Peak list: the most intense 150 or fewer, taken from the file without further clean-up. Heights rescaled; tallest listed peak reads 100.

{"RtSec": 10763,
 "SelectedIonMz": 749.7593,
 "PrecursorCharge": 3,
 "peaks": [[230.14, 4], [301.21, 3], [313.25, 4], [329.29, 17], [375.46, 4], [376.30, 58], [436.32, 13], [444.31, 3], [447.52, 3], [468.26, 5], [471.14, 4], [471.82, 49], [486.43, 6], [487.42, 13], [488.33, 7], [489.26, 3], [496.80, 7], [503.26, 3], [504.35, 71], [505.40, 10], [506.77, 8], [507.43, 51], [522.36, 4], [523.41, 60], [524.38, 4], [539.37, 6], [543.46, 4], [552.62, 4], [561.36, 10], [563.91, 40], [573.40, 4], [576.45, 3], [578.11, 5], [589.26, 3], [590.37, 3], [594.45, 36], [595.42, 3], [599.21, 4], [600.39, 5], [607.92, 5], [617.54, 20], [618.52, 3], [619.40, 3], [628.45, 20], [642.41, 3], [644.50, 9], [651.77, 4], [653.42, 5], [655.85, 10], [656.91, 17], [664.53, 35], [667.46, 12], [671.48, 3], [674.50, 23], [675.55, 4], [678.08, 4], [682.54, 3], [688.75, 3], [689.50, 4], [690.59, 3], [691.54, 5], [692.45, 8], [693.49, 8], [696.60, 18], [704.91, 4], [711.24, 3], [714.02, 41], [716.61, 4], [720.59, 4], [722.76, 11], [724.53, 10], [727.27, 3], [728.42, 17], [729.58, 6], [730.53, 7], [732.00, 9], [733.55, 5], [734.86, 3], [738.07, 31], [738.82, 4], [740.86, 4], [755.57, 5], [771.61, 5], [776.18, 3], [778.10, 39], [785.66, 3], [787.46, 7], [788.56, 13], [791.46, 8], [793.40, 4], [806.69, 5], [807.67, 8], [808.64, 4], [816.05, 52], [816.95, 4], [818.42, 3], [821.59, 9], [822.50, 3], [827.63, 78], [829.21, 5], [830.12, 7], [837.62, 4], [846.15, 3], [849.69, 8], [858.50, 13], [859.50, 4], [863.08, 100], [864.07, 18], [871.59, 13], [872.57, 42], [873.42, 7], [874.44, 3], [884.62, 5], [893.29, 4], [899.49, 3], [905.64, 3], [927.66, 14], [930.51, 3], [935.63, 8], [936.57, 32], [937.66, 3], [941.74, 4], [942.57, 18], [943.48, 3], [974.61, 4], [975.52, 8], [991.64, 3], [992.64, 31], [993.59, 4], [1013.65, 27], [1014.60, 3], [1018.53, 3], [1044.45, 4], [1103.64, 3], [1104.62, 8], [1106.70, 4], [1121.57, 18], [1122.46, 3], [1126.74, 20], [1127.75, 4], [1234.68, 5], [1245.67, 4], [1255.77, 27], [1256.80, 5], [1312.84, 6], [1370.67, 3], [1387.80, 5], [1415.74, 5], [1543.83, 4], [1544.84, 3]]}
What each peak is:
  376.30 y1
  504.35 y2
  617.54 y3
  674.50 y4
  788.56 y5
  935.63 y6
  992.64 y7
  1121.57 y8
  561.36 y8++
  1234.68 y9
  653.42 y10++
  329.29 b1
  539.37 b3
  667.46 b4
  724.53 b5
  871.59 b6
  436.32 b6++
  942.57 b7
  471.82 b7++
  1013.65 b8
  507.43 b8++
  1126.74 b9
  563.91 b9++
  1255.77 b10
  628.45 b10++
  1312.84 b11
  656.91 b11++
  816.05 b14++
  872.57 b15++
  936.57 b16++
  487.42 y2-NH3
  600.39 y3-NH3
  974.61 y7-H2O
  975.52 y7-NH3
  644.50 y10-H2O++
  927.66 b16-H2O++
  696.60 a5
  505.40 y2 13C
  618.52 y3 13C
  675.55 y4 13C
  943.48 b7 13C
  993.59 y7 13C
  1014.60 b8 13C
  1122.46 y8 13C
  1127.75 b9 13C
  1256.80 b10 13C
Sequence: [+229.1629]-VPLQGFAALEGM[+15.9949]NGIQK[+229.1629] (very strong, 99%)
Chemical formula: C95[13C]8H169N23[15N]2O28S; Precursor mass error: +2.8 ppm; Bond coverage: 15 of 16; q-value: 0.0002; Protein's organism: Homo sapiens; Observed mass: 2246.256 Da; Order taken from the database: P2-L3

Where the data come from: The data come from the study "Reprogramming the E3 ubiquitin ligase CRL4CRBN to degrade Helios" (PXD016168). Sample species: Homo sapiens. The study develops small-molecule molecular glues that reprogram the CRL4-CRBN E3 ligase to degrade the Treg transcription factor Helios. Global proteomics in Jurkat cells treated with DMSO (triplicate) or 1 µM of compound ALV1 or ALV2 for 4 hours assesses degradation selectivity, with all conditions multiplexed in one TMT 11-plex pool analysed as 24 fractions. The sample: run type: fraction series; strain: Jurkat; material: cells; health: T-cell acute lymphoblastic leukemia cell line; time: 4 hours; tmt channels: vehicle (DMSO) x3, ALV1 1 µM, ALV2 1 µM; fraction: 15. Proteins were digested with trypsin. Tandem mass spectra were obtained on Orbitrap Fusion Lumos by means of CID fragmentation. The fragment scans are low resolution (about ±0.5 m/z).